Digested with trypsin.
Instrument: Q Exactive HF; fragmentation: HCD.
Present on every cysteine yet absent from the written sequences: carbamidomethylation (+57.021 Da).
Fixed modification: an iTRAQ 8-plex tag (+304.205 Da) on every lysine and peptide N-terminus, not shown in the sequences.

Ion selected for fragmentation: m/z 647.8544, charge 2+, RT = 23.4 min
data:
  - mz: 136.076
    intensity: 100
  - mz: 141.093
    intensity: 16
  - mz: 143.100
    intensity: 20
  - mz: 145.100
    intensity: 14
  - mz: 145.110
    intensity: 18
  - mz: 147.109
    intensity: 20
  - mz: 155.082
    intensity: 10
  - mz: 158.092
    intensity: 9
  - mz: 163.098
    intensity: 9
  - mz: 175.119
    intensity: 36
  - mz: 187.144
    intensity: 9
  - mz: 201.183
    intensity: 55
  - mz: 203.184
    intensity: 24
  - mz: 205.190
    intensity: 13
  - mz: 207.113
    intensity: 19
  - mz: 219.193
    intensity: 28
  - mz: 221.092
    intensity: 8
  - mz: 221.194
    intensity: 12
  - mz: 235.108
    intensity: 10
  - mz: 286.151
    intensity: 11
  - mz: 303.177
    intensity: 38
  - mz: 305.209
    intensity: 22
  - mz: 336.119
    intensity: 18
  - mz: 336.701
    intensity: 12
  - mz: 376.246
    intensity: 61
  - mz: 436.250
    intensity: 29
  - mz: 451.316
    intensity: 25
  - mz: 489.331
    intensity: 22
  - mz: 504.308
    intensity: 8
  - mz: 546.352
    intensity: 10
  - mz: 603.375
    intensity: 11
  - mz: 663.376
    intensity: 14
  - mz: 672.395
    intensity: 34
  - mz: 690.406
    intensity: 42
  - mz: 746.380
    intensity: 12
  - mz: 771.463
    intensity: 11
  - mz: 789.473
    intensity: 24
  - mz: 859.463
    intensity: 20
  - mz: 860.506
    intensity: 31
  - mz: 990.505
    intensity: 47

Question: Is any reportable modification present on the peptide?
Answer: No, none to report.

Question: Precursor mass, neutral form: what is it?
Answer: Neutral mass: 1293.694 Da; formula: (m/z − 1.00728) × 2.

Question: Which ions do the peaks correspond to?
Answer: 175.119 [y1 +R], 303.177 [y2 +Q], 746.380 [y6], 859.463 [y7 +L], 436.250 [b1 +M], 663.376 [b3 +LN], 158.092 [y1-NH3], 286.151 [y2-NH3]

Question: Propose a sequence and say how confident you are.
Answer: MLNLSEQR
Confidence in the match: 99%
Alternatives: none

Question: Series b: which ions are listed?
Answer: b1 and b3.